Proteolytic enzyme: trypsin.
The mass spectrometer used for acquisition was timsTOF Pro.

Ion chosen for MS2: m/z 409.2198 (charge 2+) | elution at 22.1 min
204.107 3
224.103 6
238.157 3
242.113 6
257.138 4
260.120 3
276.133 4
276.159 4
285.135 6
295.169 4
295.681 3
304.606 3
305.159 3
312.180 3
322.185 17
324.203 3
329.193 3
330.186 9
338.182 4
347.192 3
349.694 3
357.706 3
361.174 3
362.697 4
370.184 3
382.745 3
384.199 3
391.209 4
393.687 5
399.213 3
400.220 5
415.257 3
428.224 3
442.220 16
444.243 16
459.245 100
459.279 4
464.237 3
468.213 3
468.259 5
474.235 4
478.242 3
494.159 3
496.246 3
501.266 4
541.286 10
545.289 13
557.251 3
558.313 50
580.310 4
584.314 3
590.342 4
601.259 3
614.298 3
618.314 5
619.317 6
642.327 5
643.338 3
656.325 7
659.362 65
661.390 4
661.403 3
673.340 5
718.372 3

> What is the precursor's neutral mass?
It comes to 816.425 Da, via (m/z − 1.00728) × 2.

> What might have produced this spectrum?
GTTVHFR (prob. 98%)

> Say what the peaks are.
242.113 b3-H2O, 257.138 internal-HF-CO, 260.120 b3, 285.135 internal-HF, 305.159 y2-NH3, 322.185 y2, 330.186 y5²⁺, 338.182 internal-TVH, 384.199 internal-VHF, 400.220 precursor-H2O²⁺, 442.220 y3-NH3, 459.245 y3, 478.242 b5-H2O, 496.246 b5, 541.286 y4-NH3, 558.313 y4, 642.327 y5-NH3, 659.362 y5

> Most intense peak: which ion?
The ion observed at m/z 459.245 is y3. It represents the last 3 residues (HFR), charge 1+.

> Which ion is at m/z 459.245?
The ion y3 gives the peak at m/z 459.245; it corresponds to the last 3 residues (HFR), charge 1+.